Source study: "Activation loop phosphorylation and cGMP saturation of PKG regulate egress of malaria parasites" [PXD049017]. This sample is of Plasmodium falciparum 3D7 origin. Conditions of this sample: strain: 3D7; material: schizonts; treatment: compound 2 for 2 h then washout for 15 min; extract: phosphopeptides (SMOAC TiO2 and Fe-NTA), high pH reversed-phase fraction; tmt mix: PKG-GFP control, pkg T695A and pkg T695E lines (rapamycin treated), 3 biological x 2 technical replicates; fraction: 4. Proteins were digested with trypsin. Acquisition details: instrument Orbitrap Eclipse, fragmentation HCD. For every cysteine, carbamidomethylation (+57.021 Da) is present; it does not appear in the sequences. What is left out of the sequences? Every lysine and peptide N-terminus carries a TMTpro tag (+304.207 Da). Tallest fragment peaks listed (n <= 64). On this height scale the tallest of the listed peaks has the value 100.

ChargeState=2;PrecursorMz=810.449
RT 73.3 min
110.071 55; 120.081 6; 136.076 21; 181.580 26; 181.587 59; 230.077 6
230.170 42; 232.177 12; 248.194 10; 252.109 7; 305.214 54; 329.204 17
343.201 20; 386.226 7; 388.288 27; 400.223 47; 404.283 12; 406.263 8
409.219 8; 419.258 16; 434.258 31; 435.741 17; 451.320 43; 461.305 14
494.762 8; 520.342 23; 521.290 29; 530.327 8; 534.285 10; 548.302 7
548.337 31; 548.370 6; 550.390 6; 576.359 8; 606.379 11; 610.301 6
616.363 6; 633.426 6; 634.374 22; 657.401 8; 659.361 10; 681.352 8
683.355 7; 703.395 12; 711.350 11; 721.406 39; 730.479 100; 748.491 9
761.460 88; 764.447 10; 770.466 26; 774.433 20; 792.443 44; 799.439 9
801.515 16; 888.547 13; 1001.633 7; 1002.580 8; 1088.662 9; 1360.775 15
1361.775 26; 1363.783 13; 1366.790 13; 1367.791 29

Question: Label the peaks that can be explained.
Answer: {"305.214": "whole tag", "406.263": "a1", "434.258": "b1", "451.320": "y1", "520.342": "y2-H3PO4", "521.290": "b2", "606.379": "a3", "616.363": "b3-H2O", "633.426": "y3-H3PO4", "634.374": "b3", "703.395": "b4-H2O", "721.406": "b4", "730.479": "y4-H3PO4", "761.460": "prec-H3PO4++", "764.447": "a5", "774.433": "b5-H2O", "792.443": "b5", "801.515": "y5-H3PO4", "888.547": "y6-H3PO4", "1001.633": "y7-H3PO4", "1002.580": "b7", "1088.662": "y8-H3PO4"}

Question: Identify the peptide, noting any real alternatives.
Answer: ESLSAPIS[Phospho]K [99%]

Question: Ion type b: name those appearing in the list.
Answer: b1, b2, b3, b4, b5 and b7.

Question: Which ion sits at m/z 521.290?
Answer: m/z 521.290 corresponds to b2, i.e. the first 2 residues (ES), charge 1+.

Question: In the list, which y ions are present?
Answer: y1.